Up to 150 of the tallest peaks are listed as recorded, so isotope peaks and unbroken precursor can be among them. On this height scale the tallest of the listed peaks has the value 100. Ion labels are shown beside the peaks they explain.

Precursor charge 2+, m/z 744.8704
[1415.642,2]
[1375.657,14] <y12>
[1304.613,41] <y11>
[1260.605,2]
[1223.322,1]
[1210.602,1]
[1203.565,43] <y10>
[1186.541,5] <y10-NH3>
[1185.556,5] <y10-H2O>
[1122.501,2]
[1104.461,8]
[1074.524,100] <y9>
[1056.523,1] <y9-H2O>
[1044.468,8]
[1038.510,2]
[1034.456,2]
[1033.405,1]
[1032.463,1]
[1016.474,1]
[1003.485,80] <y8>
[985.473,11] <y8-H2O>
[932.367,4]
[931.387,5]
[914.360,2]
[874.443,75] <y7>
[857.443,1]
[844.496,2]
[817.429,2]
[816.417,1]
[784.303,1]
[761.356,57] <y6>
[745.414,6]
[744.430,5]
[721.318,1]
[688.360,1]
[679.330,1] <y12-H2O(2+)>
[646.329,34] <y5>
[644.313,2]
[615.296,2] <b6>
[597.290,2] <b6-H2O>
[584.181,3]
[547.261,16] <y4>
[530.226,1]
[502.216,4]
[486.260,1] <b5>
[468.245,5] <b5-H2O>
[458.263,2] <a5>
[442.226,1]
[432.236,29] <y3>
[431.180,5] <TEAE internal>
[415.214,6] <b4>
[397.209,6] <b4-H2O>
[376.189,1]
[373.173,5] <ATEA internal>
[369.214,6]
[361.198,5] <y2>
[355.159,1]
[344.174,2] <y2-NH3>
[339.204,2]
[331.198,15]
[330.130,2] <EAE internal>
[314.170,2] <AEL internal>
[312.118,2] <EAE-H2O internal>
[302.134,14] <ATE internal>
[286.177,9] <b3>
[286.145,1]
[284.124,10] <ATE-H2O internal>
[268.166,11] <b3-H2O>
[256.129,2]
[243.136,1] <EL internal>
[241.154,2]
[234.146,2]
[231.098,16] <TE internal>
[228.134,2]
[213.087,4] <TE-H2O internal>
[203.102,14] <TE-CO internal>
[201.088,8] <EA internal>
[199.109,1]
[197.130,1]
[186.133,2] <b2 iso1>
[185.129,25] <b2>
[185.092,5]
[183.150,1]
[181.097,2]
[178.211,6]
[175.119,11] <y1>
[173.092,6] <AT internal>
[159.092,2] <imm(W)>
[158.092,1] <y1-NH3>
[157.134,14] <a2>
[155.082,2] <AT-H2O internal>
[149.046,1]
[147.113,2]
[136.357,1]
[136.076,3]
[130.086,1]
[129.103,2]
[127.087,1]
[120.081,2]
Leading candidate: LATEAELDVDAWR
How sure: 99%
Close rivals: n/a
Mods: none; Chemical formula: C65H101N17O23; Calculated mass: 1487.7256 Da; Intensity explained: 84%; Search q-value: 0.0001; Protein match: DNA topoisomerase (LOC113499814, A0A7E5W654); Position in protein: 394-406; Taxon: Trichoplusia ni; Observed mass: 1487.726 Da; Order taken from the database: none

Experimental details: The study's record names Spodoptera frugiperda and Trichoplusia ni. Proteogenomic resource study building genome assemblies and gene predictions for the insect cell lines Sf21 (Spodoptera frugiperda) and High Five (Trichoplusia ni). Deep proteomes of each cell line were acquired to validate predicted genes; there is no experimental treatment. Experimental condition: strain: High Five; material: cells; extract: tryptic peptides, high pH reversed-phase prefractionated; method: MaxQuant Andromeda peak list, HCD FTMS. The peptides result from digestion with trypsin. Note that fragments of known charge are reported as if singly charged.